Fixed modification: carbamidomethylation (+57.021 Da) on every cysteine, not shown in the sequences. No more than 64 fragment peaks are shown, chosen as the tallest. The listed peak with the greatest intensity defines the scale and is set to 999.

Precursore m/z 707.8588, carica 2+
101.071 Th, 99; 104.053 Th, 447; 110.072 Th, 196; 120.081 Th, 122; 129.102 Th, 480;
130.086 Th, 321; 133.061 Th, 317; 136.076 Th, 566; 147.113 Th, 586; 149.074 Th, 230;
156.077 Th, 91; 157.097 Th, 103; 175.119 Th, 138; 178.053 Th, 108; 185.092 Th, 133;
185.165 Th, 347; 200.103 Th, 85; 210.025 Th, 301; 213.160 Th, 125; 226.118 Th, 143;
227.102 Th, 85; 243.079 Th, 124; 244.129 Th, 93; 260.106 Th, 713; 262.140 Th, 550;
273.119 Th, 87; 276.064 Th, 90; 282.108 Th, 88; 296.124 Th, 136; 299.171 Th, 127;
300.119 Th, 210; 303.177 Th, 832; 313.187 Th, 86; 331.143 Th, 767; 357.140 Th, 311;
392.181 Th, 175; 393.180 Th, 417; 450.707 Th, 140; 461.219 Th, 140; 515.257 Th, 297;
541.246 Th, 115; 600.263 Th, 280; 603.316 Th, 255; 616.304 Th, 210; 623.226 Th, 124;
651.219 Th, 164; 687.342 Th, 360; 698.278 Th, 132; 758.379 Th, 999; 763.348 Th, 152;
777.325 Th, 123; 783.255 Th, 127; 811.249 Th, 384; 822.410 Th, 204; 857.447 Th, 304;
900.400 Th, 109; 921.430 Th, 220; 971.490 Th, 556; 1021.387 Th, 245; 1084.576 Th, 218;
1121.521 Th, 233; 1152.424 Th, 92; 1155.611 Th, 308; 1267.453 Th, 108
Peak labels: 175.119 -> y1 +R, 303.177 -> y2 +Q, 515.257 -> y4 +PD, 616.304 -> y5 +T, 687.342 -> y6 +A, 758.379 -> y7 +A, 857.447 -> y8 +V, 971.490 -> y9 +N, 1084.576 -> y10 +L, 1155.611 -> y11 +A, 260.106 -> b2 +MQ, 331.143 -> b3 +A, 243.079 -> b2-NH3, 541.246 -> b5-NH3, 226.118 -> internal AAT-H2O, 244.129 -> internal AAT, 299.171 -> internal ALN, 313.187 -> internal QAL, 101.071 -> immonium Q, 104.053 -> immonium M
Potential peptides:
* MQALNVAATPDQR (99%)
PTMs: none | Theoretical neutral mass: 1413.7034 Da | Explained intensity: 42% | Bond coverage: 10 of 12 | Protein: TOM1-like protein 2 (PLOB_00035321, A0ABN8MW19) | Protein positions: 396-408

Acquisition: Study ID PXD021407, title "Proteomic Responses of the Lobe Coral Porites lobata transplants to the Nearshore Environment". The sample is from Porites lobata. Recorded for this sample: material: coral fragment; extract: host S9 post-mitochondrial protein fraction, tryptic digest. The peptides come from proteins digested with trypsin. The measurements used Q Exactive as the mass spectrometer and HCD for fragmentation.